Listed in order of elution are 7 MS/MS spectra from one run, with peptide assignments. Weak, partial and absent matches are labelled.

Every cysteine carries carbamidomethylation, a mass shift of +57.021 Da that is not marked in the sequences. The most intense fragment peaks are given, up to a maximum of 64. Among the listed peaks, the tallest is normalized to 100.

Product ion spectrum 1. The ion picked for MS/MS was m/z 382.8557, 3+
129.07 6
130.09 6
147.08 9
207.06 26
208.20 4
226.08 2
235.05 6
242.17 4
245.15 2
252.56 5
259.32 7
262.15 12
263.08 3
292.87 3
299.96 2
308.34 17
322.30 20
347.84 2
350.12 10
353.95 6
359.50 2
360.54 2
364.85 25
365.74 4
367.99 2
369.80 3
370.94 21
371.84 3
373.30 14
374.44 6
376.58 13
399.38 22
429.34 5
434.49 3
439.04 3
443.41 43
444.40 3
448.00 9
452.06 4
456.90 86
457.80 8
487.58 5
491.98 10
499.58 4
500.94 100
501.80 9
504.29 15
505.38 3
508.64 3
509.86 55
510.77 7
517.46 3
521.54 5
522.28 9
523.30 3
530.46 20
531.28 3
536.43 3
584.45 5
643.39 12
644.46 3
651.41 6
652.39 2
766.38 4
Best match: SFDRHLEDK
Confidence in the match: almost certain, 99%
Calculated mass: 1145.5465 Da
Bond coverage: 6 of 8
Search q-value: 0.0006
Taxon: Bacillus subtilis
Residues whose order the peaks leave open: R4-H5, L6-E7
Assigned peaks:
129.07 6 y1-H2O
130.09 6 y1-NH3
147.08 9 y1
207.06 26 a2
208.20 4 n/a
226.08 2 n/a
235.05 6 b2
242.17 4 n/a
245.15 2 n/a
252.56 5 n/a
259.32 7 n/a
262.15 12 y2
263.08 3 n/a
292.87 3 n/a
299.96 2 n/a
308.34 17 n/a
322.30 20 b5(2+)
347.84 2 n/a
350.12 10 b3
353.95 6 n/a
359.50 2 n/a
360.54 2 n/a
364.85 25 n/a
365.74 4 n/a
367.99 2 n/a
369.80 3 n/a
370.94 21 n/a
371.84 3 n/a
373.30 14 n/a
374.44 6 n/a
376.58 13 n/a
399.38 22 y6(2+)
429.34 5 n/a
434.49 3 n/a
439.04 3 n/a
443.41 43 b7(2+)
444.40 3 n/a
448.00 9 n/a
452.06 4 n/a
456.90 86 y7(2+)
457.80 8 n/a
487.58 5 n/a
491.98 10 b8-H2O(2+)
499.58 4 n/a
500.94 100 b8(2+)
501.80 9 n/a
504.29 15 y4
505.38 3 y4 iso1
508.64 3 n/a
509.86 55 n/a
510.77 7 n/a
517.46 3 n/a
521.54 5 n/a
522.28 9 n/a
523.30 3 n/a
530.46 20 y8(2+)
531.28 3 n/a
536.43 3 n/a
584.45 5 n/a
643.39 12 b5
644.46 3 b5 iso1
651.41 6 n/a
652.39 2 n/a
766.38 4 n/a

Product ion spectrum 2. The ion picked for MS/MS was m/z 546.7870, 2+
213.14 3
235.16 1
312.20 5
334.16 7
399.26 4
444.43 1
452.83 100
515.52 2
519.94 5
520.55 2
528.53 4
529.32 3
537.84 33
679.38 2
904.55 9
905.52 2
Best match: STPQGFNTLK
Confidence in the match: about even, 60%
Assigned peaks:
213.14 3 n/a
235.16 1 n/a
312.20 5 n/a
334.16 7 n/a
399.26 4 n/a
444.43 1 n/a
452.83 100 y8(2+)
515.52 2 n/a
519.94 5 n/a
520.55 2 n/a
528.53 4 n/a
529.32 3 n/a
537.84 33 p-H2O(2+)
679.38 2 y6
904.55 9 y8
905.52 2 y8 iso1

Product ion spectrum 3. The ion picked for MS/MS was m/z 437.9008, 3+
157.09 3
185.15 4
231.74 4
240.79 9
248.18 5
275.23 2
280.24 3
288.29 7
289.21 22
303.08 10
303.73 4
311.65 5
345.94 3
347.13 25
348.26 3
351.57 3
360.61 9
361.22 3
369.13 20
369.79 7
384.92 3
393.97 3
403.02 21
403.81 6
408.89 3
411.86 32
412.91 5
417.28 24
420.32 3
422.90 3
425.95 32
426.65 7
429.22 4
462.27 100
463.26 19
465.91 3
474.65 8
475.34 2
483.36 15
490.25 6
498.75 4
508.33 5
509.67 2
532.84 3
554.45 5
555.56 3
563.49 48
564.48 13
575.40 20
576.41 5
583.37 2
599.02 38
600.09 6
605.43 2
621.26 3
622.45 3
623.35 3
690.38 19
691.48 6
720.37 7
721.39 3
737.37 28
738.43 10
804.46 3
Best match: ALHSVNDLDVTK
Confidence in the match: almost certain, 99%
Calculated mass: 1310.6830 Da
Bond coverage: 8 of 11
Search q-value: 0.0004
Taxon: Bacillus subtilis
Residues whose order the peaks leave open: A1-L2, H3-V5
Assigned peaks:
157.09 3 n/a
185.15 4 b2
231.74 4 n/a
240.79 9 n/a
248.18 5 y2
275.23 2 n/a
280.24 3 n/a
288.29 7 n/a
289.21 22 n/a
303.08 10 n/a
303.73 4 n/a
311.65 5 b6(2+)
345.94 3 n/a
347.13 25 y3
348.26 3 n/a
351.57 3 n/a
360.61 9 n/a
361.22 3 n/a
369.13 20 b7(2+)
369.79 7 n/a
384.92 3 n/a
393.97 3 n/a
403.02 21 y7(2+)
403.81 6 n/a
408.89 3 n/a
411.86 32 n/a
412.91 5 n/a
417.28 24 n/a
420.32 3 n/a
422.90 3 n/a
425.95 32 b8(2+)
426.65 7 n/a
429.22 4 n/a
462.27 100 y4
463.26 19 y4 iso1
465.91 3 n/a
474.65 8 n/a
475.34 2 n/a
483.36 15 b9(2+)
490.25 6 b5-H2O
498.75 4 n/a
508.33 5 b5
509.67 2 n/a
532.84 3 b10(2+)
554.45 5 n/a
555.56 3 n/a
563.49 48 n/a
564.48 13 n/a
575.40 20 y5
576.41 5 y5 iso1
583.37 2 b11(2+)
599.02 38 n/a
600.09 6 n/a
605.43 2 n/a
621.26 3 n/a
622.45 3 b6
623.35 3 n/a
690.38 19 y6
691.48 6 y6 iso1
720.37 7 n/a
721.39 3 n/a
737.37 28 b7
738.43 10 b7 iso1
804.46 3 y7

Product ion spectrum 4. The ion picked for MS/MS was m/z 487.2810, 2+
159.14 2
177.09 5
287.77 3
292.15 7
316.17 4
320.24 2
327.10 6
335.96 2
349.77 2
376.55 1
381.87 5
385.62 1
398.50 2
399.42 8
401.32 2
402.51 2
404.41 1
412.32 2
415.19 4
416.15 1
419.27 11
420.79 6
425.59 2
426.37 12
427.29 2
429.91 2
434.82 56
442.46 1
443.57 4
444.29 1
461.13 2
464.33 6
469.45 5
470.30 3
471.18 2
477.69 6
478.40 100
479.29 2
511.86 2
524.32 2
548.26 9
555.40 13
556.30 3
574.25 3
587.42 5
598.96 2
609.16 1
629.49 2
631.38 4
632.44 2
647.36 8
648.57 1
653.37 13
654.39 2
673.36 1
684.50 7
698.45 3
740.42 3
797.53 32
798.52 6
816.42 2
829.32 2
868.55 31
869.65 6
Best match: KVVVEEIAS
Confidence in the match: almost certain, 99%
Calculated mass: 972.5492 Da
Bond coverage: 6 of 8
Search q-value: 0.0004
Taxon: Bacillus subtilis
Residues whose order the peaks leave open: K1-V3
Assigned peaks:
159.14 2 n/a
177.09 5 y2
287.77 3 n/a
292.15 7 n/a
316.17 4 n/a
320.24 2 n/a
327.10 6 n/a
335.96 2 n/a
349.77 2 n/a
376.55 1 n/a
381.87 5 n/a
385.62 1 n/a
398.50 2 n/a
399.42 8 b7(2+)
401.32 2 n/a
402.51 2 n/a
404.41 1 n/a
412.32 2 n/a
415.19 4 n/a
416.15 1 n/a
419.27 11 y4
420.79 6 n/a
425.59 2 n/a
426.37 12 b4
427.29 2 b4 iso1
429.91 2 n/a
434.82 56 b8(2+)
442.46 1 n/a
443.57 4 n/a
444.29 1 n/a
461.13 2 n/a
464.33 6 n/a
469.45 5 n/a
470.30 3 n/a
471.18 2 n/a
477.69 6 n/a
478.40 100 p-H2O(2+)
479.29 2 n/a
511.86 2 n/a
524.32 2 n/a
548.26 9 y5
555.40 13 b5
556.30 3 b5 iso1
574.25 3 n/a
587.42 5 n/a
598.96 2 n/a
609.16 1 n/a
629.49 2 n/a
631.38 4 n/a
632.44 2 n/a
647.36 8 y6
648.57 1 n/a
653.37 13 n/a
654.39 2 n/a
673.36 1 n/a
684.50 7 b6
698.45 3 n/a
740.42 3 n/a
797.53 32 b7
798.52 6 b7 iso1
816.42 2 n/a
829.32 2 n/a
868.55 31 b8
869.65 6 b8 iso1

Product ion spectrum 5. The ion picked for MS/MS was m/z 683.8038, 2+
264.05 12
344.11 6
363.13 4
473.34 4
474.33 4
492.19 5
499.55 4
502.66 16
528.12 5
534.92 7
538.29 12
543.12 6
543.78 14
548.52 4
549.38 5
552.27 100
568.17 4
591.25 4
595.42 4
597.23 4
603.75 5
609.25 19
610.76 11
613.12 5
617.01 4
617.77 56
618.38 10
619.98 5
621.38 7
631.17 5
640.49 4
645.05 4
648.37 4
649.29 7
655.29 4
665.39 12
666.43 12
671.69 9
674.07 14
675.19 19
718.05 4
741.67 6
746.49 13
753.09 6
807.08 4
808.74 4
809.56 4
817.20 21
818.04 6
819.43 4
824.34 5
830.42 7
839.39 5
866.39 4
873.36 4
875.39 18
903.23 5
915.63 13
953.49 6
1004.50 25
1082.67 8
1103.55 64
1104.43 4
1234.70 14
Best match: RQENFAEEVMN
Confidence in the match: almost certain, 99%
Calculated mass: 1365.5983 Da
Bond coverage: 8 of 10
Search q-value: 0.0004
Taxon: Bacillus subtilis
Residues whose order the peaks leave open: R1-Q2, F5-A6
Assigned peaks:
264.05 12 y2
344.11 6 n/a
363.13 4 y3
473.34 4 n/a
474.33 4 n/a
492.19 5 y4
499.55 4 n/a
502.66 16 n/a
528.12 5 b4
534.92 7 n/a
538.29 12 n/a
543.12 6 n/a
543.78 14 n/a
548.52 4 n/a
549.38 5 n/a
552.27 100 b9(2+)
568.17 4 n/a
591.25 4 n/a
595.42 4 n/a
597.23 4 n/a
603.75 5 n/a
609.25 19 n/a
610.76 11 n/a
613.12 5 n/a
617.01 4 n/a
617.77 56 b10(2+)
618.38 10 n/a
619.98 5 n/a
621.38 7 y5
631.17 5 n/a
640.49 4 n/a
645.05 4 n/a
648.37 4 n/a
649.29 7 n/a
655.29 4 n/a
665.39 12 n/a
666.43 12 n/a
671.69 9 n/a
674.07 14 n/a
675.19 19 n/a
718.05 4 n/a
741.67 6 n/a
746.49 13 b6
753.09 6 n/a
807.08 4 n/a
808.74 4 n/a
809.56 4 n/a
817.20 21 n/a
818.04 6 n/a
819.43 4 n/a
824.34 5 n/a
830.42 7 n/a
839.39 5 y7
866.39 4 n/a
873.36 4 n/a
875.39 18 b7
903.23 5 n/a
915.63 13 n/a
953.49 6 y8
1004.50 25 b8
1082.67 8 y9
1103.55 64 b9
1104.43 4 b9 iso1
1234.70 14 b10

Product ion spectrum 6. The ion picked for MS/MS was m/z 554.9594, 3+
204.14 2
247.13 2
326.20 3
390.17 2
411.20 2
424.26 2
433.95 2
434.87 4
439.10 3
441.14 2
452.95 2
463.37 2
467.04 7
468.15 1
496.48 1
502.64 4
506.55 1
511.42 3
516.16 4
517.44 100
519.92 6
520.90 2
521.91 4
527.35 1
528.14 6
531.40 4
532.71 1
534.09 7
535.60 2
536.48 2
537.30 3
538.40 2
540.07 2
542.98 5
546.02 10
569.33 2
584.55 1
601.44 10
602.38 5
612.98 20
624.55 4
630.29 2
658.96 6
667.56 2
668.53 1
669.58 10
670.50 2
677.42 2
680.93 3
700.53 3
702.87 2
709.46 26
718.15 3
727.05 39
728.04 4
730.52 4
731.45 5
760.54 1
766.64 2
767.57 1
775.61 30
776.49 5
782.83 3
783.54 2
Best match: unknown

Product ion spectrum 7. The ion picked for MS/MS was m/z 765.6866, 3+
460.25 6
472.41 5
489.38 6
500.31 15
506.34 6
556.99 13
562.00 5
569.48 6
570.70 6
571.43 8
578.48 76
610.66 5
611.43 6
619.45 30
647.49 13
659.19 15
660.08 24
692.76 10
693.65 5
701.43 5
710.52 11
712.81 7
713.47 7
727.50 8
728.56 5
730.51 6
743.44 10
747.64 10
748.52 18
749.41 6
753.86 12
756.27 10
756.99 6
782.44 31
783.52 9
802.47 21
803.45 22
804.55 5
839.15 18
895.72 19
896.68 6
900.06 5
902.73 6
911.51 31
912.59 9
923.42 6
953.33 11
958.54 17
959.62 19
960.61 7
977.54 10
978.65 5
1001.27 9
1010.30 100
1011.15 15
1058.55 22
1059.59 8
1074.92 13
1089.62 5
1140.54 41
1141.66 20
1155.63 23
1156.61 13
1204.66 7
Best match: FENDIRSDYPFEYTEIEK
Confidence in the match: almost certain, 99%
Calculated mass: 2294.0379 Da
Bond coverage: 8 of 17
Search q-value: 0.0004
Taxon: Bacillus subtilis
Residues whose order the peaks leave open: F1-E2, I5-D8, Y13-K18
Assigned peaks:
460.25 6 n/a
472.41 5 n/a
489.38 6 n/a
500.31 15 y4-H2O
506.34 6 b4
556.99 13 n/a
562.00 5 n/a
569.48 6 n/a
570.70 6 n/a
571.43 8 n/a
578.48 76 y9(2+)
610.66 5 n/a
611.43 6 n/a
619.45 30 y5 or b10(2+)
647.49 13 n/a
659.19 15 n/a
660.08 24 y10(2+)
692.76 10 b11(2+)
693.65 5 n/a
701.43 5 n/a
710.52 11 n/a
712.81 7 n/a
713.47 7 n/a
727.50 8 n/a
728.56 5 n/a
730.51 6 n/a
743.44 10 n/a
747.64 10 n/a
748.52 18 b12-H2O(2+)
749.41 6 n/a
753.86 12 n/a
756.27 10 n/a
756.99 6 n/a
782.44 31 y6
783.52 9 y6 iso1
802.47 21 n/a
803.45 22 n/a
804.55 5 n/a
839.15 18 y13(2+) or b13(2+)
895.72 19 y14(2+)
896.68 6 n/a
900.06 5 n/a
902.73 6 n/a
911.51 31 y7
912.59 9 y7 iso1
923.42 6 n/a
953.33 11 y15(2+)
958.54 17 n/a
959.62 19 n/a
960.61 7 n/a
977.54 10 b8
978.65 5 b8 iso1
1001.27 9 n/a
1010.30 100 y16(2+)
1011.15 15 n/a
1058.55 22 y8
1059.59 8 y8 iso1
1074.92 13 b17(2+) or y17(2+)
1089.62 5 n/a
1140.54 41 b9
1141.66 20 b9 iso1
1155.63 23 y9
1156.61 13 y9 iso1
1204.66 7 n/a

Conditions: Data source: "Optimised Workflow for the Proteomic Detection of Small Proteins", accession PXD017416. The analysed material came from Bacillus subtilis subsp. subtilis str. 168. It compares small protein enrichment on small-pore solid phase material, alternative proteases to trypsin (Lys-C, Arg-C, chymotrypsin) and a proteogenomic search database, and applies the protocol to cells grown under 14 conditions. Recorded for this sample: strain: 168 trp+; material: cells (intracellular proteins); extract: Lys-C digest; method: LTQ Orbitrap Elite, CID. Protease for the digest: trypsin. How were the ions fragmented? By CID. Low-resolution MS/MS; allow 0.5 m/z on fragment masses.